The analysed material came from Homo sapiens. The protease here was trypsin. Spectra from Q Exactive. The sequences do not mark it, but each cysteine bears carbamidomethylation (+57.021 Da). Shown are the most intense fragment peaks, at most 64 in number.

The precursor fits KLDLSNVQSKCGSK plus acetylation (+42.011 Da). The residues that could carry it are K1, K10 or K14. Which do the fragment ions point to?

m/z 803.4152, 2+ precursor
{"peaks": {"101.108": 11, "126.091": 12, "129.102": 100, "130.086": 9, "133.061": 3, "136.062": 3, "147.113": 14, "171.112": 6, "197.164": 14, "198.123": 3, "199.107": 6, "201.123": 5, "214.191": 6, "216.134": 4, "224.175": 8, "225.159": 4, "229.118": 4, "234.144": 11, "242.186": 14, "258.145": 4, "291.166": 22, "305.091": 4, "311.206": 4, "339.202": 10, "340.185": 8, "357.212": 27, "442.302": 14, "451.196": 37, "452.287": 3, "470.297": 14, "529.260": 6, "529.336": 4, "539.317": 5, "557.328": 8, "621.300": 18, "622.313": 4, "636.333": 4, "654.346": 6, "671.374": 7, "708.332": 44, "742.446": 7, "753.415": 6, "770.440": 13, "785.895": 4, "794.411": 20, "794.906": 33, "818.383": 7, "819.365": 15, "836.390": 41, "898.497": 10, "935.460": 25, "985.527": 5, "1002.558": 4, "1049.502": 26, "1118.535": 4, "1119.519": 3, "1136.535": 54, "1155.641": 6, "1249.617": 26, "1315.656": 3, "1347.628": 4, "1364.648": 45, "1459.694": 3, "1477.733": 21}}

The fragment evidence, y(1) at 147.113, y(3) at 291.166 and y(4) at 451.196, agrees with K10 but not with K14. For y(6) at 708.332, y(10) at 1136.535 and y(12) at 1364.648, K10 gives a match and placement on K1 gives none. The modified residue is K10: KLDLSNVQSK(+42.01)CGSK.

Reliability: strong
Annotation: 101.108 a(1), 126.091 imm K(ac)-NH3, 129.102 y(1)-H2O, 130.086 y(1)-NH3, 147.113 y(1), 201.123 internal-LS, 214.191 a(2), 216.134 y(2)-H2O, 224.175 b(2)-H2O, 225.159 b(2)-NH3, 229.118 internal-LD, 234.144 y(2), 242.186 b(2), 258.145 internal-SK(+42.01), 291.166 y(3), 305.091 internal-CGS, 339.202 b(3)-H2O, 340.185 b(3)-NH3, 357.212 b(3), 442.302 a(4), 451.196 y(4), 452.287 b(4)-H2O, 470.297 b(4), 529.336 a(5), 539.317 b(5)-H2O, 557.328 b(5), 621.300 y(5), 654.346 b(6)-NH3, 671.374 b(6), 708.332 y(6), 742.446 a(7), 753.415 b(7)-NH3, 770.440 b(7), 794.411 p-H2O++, 794.906 p-NH3++, 818.383 y(7)-H2O, 819.365 y(7)-NH3, 836.390 y(7), 898.497 b(8), 935.460 y(8), 985.527 b(9), 1049.502 y(9), 1136.535 y(10), 1155.641 b(10), 1249.617 y(11), 1315.656 b(11), 1347.628 y(12)-NH3, 1364.648 y(12), 1477.733 y(13)